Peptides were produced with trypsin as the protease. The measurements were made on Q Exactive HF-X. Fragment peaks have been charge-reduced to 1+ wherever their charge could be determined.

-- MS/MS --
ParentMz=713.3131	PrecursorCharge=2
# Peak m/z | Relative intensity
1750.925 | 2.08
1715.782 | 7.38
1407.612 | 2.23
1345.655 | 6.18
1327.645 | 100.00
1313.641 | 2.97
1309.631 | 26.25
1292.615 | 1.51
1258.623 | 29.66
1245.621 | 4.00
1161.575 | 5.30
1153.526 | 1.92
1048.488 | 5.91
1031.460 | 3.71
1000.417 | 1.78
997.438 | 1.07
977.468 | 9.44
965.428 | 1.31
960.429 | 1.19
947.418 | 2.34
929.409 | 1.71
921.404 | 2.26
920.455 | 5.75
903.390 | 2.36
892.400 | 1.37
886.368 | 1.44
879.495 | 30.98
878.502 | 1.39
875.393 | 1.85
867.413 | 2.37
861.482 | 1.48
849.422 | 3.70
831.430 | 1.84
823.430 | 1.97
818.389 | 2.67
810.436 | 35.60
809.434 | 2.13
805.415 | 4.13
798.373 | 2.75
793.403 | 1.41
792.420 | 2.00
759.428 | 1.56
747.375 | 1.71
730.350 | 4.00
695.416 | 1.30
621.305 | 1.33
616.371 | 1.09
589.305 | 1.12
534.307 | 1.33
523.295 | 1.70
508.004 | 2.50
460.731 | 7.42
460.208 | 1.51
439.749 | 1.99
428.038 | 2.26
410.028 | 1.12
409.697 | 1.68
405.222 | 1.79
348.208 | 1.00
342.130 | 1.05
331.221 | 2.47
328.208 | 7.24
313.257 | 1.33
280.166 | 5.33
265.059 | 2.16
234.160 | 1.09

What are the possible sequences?
S(+79.97)PLAQMEEERR (99%)

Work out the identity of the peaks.
331.221 → y2
589.305 → y4
1048.488 → y8
1161.575 → y9
1258.623 → y10
265.059 → b2
960.429 → y7-NH3
1031.460 → y8-NH3
621.305 → y10-NH3 2+
280.166 → b3-H3PO4
997.438 → b9-H3PO4
1153.526 → b10-H3PO4

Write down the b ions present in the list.
b2.

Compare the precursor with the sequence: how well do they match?
Theoretical m/z = 713.3132, thus error = -0.2 ppm.

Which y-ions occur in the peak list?
y2, y4, y8, y9 and y10.

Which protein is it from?
Septin-7 (SEPTIN7, Q16181), residues 334 to 344.